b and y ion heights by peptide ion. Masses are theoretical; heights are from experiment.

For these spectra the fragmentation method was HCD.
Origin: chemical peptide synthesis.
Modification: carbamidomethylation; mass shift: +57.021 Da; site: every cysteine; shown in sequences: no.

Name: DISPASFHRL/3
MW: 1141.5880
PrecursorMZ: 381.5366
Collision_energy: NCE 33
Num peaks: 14
132.102 27 y1
213.135 5 y3^2
229.118 27 b2
286.669 9 y4^2
288.203 18 y2
330.185 18 y5^2
365.703 18 y6^2
414.230 82 y7^2
425.262 45 y3
457.746 18 y8^2
572.330 36 y4
659.362 100 y5
730.399 100 y6
827.452 9 y7

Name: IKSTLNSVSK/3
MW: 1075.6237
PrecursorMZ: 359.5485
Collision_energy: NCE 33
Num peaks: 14
147.113 27 y1
234.145 100 y2
242.186 8 b2
329.218 3 b3
333.213 17 y3
420.245 28 y4
422.250 2 b8^2
430.266 9 b4
482.277 2 y9^2
534.288 19 y5
543.350 3 b5
647.372 3 y6
748.420 2 y7
835.452 4 y8

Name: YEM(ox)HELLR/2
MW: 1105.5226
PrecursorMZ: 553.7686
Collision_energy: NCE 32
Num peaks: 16
175.119 39 y1
288.203 18 y2
293.113 53 b2
334.198 44 y5^2
401.287 38 y3
407.716 69 y6^2
440.149 15 b3
472.237 28 y7^2
530.330 78 y4
577.208 4 b4
667.389 100 y5
706.250 10 b5
814.424 36 y6
819.334 7 b6
932.418 4 b7
943.467 9 y7

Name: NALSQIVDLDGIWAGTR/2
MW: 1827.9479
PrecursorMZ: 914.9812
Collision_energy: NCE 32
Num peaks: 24
175.119 6 y1
186.087 38 b2
276.167 2 y2
299.171 59 b3
333.188 14 y3
386.203 14 b4
404.225 16 y4
514.262 16 b5
590.305 33 y5
627.346 16 b6
703.389 4 y6
726.414 3 b7
760.410 71 y7
841.441 3 b8
875.437 33 y8
988.521 37 y9
1103.548 68 y10
1202.616 100 y11
1315.700 44 y12
1425.737 3 b13
1443.759 15 y13
1496.774 2 b14
1530.791 41 y14
1643.875 2 y15

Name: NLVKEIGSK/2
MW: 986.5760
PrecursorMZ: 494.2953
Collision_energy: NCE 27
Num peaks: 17
147.113 10 y1
228.134 57 b2
234.145 6 y2
291.166 10 y3
327.203 26 b3
380.732 15 y7^2
404.250 18 y4
437.274 28 y8^2
455.298 1 b4
533.293 20 y5
584.340 7 b5
661.388 68 y6
697.424 4 b6
754.446 3 b7
760.456 100 y7
841.478 3 b8
873.540 2 y8

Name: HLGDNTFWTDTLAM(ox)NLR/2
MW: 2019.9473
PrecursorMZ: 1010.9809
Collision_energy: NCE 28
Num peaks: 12
251.150 100 b2
423.199 38 b4
620.318 12 y5
785.358 25 b7
834.450 38 y7
942.451 12 y16^2
971.437 12 b8
1050.525 25 y9
1187.512 25 b10
1236.604 25 y10
1383.673 12 y11
1770.812 25 y15

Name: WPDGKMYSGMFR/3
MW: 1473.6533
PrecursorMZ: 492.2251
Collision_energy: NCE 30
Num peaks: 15
175.119 7 y1
284.139 1 b2
299.144 5 y5^2
322.187 7 y2
453.228 6 y3
510.249 29 y4
538.754 26 y9^2
596.268 21 y10^2
597.281 58 y5
644.794 100 y11^2
760.345 53 y6
891.385 63 y7
1019.480 2 y8
1076.502 10 y9
1191.529 6 y10

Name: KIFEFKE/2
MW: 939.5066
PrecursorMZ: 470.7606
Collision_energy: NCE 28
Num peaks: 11
148.060 33 y1
242.186 10 b2
389.255 6 b3
397.234 2 b6^2
423.224 41 y3
518.297 10 b4
552.266 16 y4
665.366 22 b5
699.335 100 y5
793.461 14 b6
812.419 39 y6

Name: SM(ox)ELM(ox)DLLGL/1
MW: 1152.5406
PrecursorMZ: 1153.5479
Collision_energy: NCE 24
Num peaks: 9
364.117 2 b3
477.201 5 b4
624.237 12 b5
677.354 5 y6
739.264 17 b6
790.438 3 y7
852.348 57 b7
965.432 100 b8
1022.453 26 b9

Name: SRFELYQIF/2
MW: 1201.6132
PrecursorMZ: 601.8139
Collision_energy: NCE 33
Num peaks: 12
166.086 23 y1
244.140 2 b2
279.170 13 y2
317.171 1 b5^2
398.703 5 b6^2
462.732 3 b7^2
519.274 2 b8^2
520.251 15 b4
633.336 49 b5
796.399 46 b6
924.457 100 b7
1037.542 9 b8